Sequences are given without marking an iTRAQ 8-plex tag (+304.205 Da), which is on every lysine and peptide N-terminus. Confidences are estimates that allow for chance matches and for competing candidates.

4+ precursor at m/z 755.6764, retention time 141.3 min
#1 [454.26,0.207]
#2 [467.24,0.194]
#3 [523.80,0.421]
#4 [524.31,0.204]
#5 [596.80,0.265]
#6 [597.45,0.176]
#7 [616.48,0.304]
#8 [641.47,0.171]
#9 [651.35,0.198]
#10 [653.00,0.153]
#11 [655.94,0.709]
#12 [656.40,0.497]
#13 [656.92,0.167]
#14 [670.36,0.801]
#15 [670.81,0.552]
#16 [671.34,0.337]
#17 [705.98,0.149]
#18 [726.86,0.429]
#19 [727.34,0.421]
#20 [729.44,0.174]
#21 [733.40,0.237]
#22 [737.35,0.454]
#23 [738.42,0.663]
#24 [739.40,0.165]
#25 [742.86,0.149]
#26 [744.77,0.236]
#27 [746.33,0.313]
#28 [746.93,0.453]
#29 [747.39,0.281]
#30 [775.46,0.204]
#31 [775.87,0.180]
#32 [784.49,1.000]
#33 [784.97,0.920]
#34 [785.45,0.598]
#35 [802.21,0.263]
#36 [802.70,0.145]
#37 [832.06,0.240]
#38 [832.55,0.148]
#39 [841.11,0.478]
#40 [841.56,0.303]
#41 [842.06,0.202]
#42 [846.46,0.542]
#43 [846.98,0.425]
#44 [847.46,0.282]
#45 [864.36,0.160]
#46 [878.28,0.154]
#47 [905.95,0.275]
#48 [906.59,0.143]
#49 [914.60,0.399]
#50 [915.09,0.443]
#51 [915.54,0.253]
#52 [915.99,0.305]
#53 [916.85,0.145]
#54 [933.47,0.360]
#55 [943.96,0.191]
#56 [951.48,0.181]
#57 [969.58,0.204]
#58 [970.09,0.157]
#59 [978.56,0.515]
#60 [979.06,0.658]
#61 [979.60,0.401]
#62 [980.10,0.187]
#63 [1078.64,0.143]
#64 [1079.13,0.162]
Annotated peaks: 616.48 (y5), 784.49 (y11^2+), 841.11 (y12^2+), 914.60 (y13^2+), 979.06 (y14^2+), 653.00 (y14^3+), 1079.13 (y16^2+), 733.40 (b5), 864.36 (b6), 951.48 (b7), 726.86 (b11^2+)
Proposed sequence: EAGGNMSIQFLGTVYKVNILTR
How sure: 90%
Also possible: n/a
Precursor error: -0.7 ppm
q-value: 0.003

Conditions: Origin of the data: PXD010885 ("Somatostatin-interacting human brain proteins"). Sample origin: Homo sapiens. Recorded for this sample: material: brain frontal lobe extract; clinical group: non-dementia postmortem; extract: streptavidin affinity capture eluate with biotinylated somatostatin peptide baits; mixed baits: SST28, SST14, SST14Δ7–10 control. The proteins had been digested by trypsin. MS instrument: Orbitrap Fusion ETD | fragmentation: CID. Fragment masses are of low resolution, good to about 0.5 m/z.